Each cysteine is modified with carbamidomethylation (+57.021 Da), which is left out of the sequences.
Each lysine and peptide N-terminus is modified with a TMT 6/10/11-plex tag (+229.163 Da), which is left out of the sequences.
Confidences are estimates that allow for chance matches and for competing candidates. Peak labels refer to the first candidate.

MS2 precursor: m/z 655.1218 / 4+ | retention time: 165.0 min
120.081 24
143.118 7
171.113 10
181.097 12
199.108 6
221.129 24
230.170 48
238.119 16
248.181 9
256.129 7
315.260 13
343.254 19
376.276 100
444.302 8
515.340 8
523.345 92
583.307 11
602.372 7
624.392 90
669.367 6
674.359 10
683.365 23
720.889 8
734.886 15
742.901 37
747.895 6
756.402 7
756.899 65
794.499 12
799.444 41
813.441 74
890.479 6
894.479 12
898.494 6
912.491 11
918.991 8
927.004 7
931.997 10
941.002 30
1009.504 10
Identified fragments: y1 +K = 376.28, y2 +F = 523.35, y3 +T = 624.39, y5 +GI = 794.50, b1 +I = 343.25, b2 +T = 444.30, b3 +A = 515.34, b4 +S = 602.37, b6 +YE = 894.48, b7 +D = 1009.50, b8(2+) +R = 583.31, b10(2+) +VT = 683.37, b11(2+) +F = 756.90, b12(2+) +L = 813.44, b14(2+) +PT = 912.49, b15(2+) +G = 941.00, b10-H2O(2+) = 674.36, b11-H2O(2+) = 747.90, b15-H2O(2+) = 932.00, a1 = 315.26, internal GI-CO = 143.12, internal GI = 171.11, internal PT-H2O = 181.10, internal PT = 199.11, internal PTG-H2O = 238.12, internal PTG = 256.13, immonium F = 120.08, intact tag = 230.17
Top candidate: ITASYEDRVTFLPTGITFK (confidence 99%)
Formula: C116[13C]8H195N25[15N]2O34; Theoretical neutral mass: 2616.4569 Da; Error: +0.5 ppm; Share of listed intensity explained: 81%; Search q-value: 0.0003; Organism: Homo sapiens; Precursor neutral mass: 2616.458 Da; Order not shown by the fragments: Y5-E6, V9-T10, P13-T14

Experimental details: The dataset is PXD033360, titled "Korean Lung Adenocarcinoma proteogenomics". The specimen is from Homo sapiens. Conditions of this sample: material: lung tissue; clinical group: never-smoker lung adenocarcinoma without EGFR or ALK alteration; extract: tryptic peptides, high-pH reversed-phase fraction, global proteome; fraction: 20. The protease used was trypsin. Peptides were fragmented with HCD and the spectra were recorded on Q Exactive.